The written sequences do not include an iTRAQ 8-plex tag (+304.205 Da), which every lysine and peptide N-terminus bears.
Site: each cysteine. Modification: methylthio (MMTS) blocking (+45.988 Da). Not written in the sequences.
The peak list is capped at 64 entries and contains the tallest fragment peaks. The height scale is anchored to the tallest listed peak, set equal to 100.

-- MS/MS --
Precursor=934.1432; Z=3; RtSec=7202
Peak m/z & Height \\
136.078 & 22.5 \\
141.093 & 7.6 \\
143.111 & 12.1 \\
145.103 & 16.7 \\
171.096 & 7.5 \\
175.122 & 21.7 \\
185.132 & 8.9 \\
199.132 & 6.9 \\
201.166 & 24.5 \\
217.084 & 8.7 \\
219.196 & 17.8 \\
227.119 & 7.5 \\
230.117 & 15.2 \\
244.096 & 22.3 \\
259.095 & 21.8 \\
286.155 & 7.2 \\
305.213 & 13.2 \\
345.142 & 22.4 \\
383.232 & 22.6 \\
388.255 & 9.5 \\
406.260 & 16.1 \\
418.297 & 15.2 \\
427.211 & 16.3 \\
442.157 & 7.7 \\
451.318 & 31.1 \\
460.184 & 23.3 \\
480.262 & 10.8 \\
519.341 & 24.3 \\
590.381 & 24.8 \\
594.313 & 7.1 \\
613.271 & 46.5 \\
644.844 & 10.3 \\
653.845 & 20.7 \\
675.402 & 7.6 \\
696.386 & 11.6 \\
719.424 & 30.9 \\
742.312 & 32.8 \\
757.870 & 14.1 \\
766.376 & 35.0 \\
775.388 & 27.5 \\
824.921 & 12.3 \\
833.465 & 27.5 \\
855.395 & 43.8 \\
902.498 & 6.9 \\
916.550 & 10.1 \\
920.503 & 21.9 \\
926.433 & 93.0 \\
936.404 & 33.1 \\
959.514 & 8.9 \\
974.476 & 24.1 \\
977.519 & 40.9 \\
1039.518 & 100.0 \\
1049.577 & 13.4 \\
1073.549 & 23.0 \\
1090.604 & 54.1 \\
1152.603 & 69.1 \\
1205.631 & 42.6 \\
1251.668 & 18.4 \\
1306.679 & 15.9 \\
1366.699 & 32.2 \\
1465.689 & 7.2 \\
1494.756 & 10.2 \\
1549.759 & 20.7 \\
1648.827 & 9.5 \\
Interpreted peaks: 217.084 is internal-DT, 305.213 is intact tag, 345.142 is internal-DTQ, 406.260 is b1, 519.341 is b2, 590.381 is b3, 613.271 is y5, 719.424 is b4, 742.312 is y6, 833.465 is b5, 855.395 is y7, 902.498 is b6-H2O, 920.503 is b6, 926.433 is y8, 959.514 is b7-H2O, 977.519 is b7, 1039.518 is y9, 1090.604 is b8, 1152.603 is y10, 1205.631 is b9, 1251.668 is y11, 1306.679 is b10, 1366.699 is y12, 1494.756 is y13, 1549.759 is b12, 1648.827 is b13
Suggested sequence: TLAENSGLDTQDVIIALEGEHDR
Reliability: near certain
Monoisotopic mass: 2799.4193 Da
Mass error: -4.1 ppm
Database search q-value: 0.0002
Observed mass: 2799.408 Da
Order taken from the database: G19-R23

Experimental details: The study's record names Lupinus albus and Lupinus mutabilis. Sample conditions: material: embryonic axes; time: 96 h in vitro culture; medium: Heller medium. Peptides were generated by digestion with trypsin. Acquisition instrument: Q Exactive.